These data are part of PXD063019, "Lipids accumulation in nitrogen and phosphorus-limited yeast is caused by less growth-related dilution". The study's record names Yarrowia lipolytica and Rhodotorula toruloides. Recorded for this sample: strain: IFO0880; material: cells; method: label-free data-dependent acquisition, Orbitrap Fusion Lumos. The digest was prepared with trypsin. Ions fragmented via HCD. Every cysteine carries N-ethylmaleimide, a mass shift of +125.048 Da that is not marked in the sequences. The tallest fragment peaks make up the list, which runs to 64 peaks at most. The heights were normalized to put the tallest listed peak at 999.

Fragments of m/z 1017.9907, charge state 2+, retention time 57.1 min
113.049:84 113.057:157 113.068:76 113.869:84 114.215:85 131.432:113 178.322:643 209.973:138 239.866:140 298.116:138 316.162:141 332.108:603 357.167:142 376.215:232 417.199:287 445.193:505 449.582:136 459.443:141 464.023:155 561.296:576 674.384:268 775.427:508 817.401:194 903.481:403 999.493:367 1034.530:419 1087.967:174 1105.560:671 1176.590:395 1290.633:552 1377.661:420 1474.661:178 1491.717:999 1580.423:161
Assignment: TDDLVNSNAAMQTLGQTGAK (secure)
Modifications: none
Theoretical neutral mass: 2033.9688 Da
Error: -1.0 ppm
Matched intensity: 68%
Backbone bonds with an ion: 13 of 19
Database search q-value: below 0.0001
Protein match: eIF-2-alpha kinase activator GCN1 (FGENESH: predicted gene_2.539, A0A0K3C738)
Location: 540-559
Order not fixed by the main ion series: T1-D3, G15-Q16, T17-K20
Annotated peaks: 332.108 = b3; 376.215 = y4; 417.199 = a4; 445.193 = b4; 561.296 = y6; 674.384 = y7; 775.427 = y8; 903.481 = y9; 1034.530 = y10; 1105.560 = y11; 1176.590 = y12; 1290.633 = y13; 1377.661 = y14; 1474.661 = b14; 1491.717 = y15